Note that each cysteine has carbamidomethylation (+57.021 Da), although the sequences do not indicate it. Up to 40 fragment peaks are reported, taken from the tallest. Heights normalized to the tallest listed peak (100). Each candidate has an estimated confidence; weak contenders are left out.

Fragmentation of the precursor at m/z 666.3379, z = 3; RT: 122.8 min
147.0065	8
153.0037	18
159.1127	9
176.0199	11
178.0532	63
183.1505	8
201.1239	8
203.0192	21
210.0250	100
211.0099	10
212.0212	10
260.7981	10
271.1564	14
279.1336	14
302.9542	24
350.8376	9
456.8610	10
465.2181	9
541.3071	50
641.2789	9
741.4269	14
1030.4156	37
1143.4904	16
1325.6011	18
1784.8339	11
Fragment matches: y5 (541.3071), b8 (1030.4156), b11-H2O (1325.6011), b9 (1143.4904), y7 (741.4269), y5++ (271.1564)
Rank 1: [Acetyl]-MDERPETELISIPATPR [90%]
Mods: acetylation on the N-terminus | Formula: C85H141N23O30S | Matched intensity: 29% | Bonds covered: 4 of 16 | Order not shown by the fragments: M1-E8, S11-I12, P13-R17

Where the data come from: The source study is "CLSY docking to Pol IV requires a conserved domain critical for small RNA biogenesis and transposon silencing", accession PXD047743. The biological material was derived from Arabidopsis thaliana. Experimental condition: material: flowers, immunoprecipitated. Protease used: trypsin. Instrument: Q Exactive.